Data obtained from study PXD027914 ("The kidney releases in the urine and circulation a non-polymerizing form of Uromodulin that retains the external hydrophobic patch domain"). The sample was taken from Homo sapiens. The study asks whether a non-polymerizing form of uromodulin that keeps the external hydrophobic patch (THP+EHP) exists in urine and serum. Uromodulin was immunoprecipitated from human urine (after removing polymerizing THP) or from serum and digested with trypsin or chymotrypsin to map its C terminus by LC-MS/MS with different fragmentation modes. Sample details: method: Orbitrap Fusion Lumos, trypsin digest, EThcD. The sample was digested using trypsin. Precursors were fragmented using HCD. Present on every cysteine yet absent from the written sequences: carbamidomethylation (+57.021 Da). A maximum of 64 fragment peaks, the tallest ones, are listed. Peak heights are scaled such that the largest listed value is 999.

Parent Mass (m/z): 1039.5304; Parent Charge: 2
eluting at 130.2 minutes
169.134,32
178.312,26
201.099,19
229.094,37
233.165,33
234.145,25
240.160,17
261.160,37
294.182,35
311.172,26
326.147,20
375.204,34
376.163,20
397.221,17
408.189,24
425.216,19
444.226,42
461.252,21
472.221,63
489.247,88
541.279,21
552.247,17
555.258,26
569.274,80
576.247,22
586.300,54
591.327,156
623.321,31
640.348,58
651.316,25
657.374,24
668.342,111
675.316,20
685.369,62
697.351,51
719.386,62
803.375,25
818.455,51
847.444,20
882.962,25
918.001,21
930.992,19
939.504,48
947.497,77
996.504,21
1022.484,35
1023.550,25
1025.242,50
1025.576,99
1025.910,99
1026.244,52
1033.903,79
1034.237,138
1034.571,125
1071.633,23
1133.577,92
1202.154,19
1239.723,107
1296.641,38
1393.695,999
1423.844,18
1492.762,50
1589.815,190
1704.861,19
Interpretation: LFNNPVPYWEVQPATFR (confidence 0.99)
Matched intensity: 65%
Species: Homo sapiens
Residues the ladder does not order: L1-F2, P13-R17
Assigned peaks: 1393.695 y11; 1589.815 y13; 591.327 y5; 668.342 b6-NH3; 1133.577 y9; 489.247 b4; 569.274 b5-NH3; 947.497 y8; 472.221 b4-NH3; 685.369 b6; 719.386 y6; 586.300 b5; 697.351 y11++; 818.455 y7; 1492.762 y12; 1296.641 y10; 229.094 NN internal; 261.160 b2; 294.182 PVP internal; 375.204 b3; 233.165 a2; 311.172 NPV internal; 803.375 PYWEVQ internal; 657.374 a6; 576.247 PYWE internal; 461.252 a4; 326.147 NNP internal; 675.316 PYWEV internal; 376.163 FNN internal; 201.099 NN-CO internal; 425.216 NNPV internal